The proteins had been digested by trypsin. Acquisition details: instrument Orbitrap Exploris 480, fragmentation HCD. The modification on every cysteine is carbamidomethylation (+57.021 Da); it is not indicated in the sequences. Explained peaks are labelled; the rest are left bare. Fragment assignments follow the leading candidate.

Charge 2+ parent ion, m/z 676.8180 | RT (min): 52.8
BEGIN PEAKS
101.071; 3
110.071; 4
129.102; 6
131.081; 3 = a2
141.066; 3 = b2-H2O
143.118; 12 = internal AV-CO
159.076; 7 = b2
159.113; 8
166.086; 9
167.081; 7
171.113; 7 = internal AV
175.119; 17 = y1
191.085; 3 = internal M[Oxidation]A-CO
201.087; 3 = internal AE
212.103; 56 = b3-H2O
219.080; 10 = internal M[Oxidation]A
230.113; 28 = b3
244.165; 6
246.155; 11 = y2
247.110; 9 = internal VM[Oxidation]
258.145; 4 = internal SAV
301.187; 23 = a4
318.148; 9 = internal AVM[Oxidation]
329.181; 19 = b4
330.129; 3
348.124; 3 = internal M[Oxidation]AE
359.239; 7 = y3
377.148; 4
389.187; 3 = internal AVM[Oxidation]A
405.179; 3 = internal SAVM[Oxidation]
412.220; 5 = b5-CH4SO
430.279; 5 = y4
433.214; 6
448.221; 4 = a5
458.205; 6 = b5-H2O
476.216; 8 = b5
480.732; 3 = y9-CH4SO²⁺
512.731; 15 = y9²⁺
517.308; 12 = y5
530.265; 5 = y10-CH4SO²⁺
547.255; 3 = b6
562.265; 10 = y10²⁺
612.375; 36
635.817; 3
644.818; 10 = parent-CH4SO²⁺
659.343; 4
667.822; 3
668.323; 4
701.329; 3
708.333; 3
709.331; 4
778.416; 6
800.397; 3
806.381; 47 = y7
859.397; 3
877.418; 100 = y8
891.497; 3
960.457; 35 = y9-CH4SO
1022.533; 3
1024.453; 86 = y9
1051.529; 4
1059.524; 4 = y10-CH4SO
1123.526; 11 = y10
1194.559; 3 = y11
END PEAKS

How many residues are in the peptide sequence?
It has 13 residues.

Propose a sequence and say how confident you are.
ASAVM[Oxidation]AECSALAR
Est. probability: 99%